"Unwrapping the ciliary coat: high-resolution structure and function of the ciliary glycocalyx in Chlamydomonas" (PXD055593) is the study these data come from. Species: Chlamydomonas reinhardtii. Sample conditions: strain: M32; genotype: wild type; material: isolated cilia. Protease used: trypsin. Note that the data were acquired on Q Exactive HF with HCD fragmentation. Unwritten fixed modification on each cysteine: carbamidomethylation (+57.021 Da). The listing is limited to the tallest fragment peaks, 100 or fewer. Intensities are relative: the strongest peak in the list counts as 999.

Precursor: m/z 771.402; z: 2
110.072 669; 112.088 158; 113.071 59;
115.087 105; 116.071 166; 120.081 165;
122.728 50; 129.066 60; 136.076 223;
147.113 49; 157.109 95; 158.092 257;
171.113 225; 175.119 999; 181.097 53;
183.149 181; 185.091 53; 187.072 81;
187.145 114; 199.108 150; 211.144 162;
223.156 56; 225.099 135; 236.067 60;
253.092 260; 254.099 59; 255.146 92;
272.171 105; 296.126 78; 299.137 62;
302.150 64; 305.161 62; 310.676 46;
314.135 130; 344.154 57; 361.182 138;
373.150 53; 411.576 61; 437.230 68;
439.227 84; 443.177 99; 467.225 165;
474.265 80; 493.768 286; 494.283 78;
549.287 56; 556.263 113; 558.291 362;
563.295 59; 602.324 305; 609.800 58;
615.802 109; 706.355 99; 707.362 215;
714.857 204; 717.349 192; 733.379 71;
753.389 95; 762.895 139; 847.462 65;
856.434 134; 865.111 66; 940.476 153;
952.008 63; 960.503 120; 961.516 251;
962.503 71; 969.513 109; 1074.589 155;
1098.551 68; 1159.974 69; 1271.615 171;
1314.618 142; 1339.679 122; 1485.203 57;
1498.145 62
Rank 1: LPTDEIRDQLGER [high]
PTMs: none
Elemental formula: C64H108N20O24
Intensity explained: 52%
Backbone bonds with an ion: 11 of 12
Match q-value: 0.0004
Assigned peaks:
175.119	y1+
361.182	y3+
474.265	y4+
602.324	y5+
717.349	y6+
437.230	y7++
493.768	y8++
558.291	y9++
615.802	y10++
714.857	y12++
211.144	b2+
556.263	b5+
940.476	b8+
157.109	y1-H2O+
158.092	y1-NH3+
344.154	y3-NH3+
856.434	y7-NH3+
969.513	y8-NH3+
1098.551	y9-NH3+
549.287	y9-H2O++
1314.618	y11-NH3+
706.355	y12-NH3++
183.149	a2+
762.895	parent-NH3++
171.113	int LG
181.097	int PT-H2O
187.072	int GE
199.108	int PT
314.135	int PTD
443.177	int PTDE
112.088	imm(R-NH3)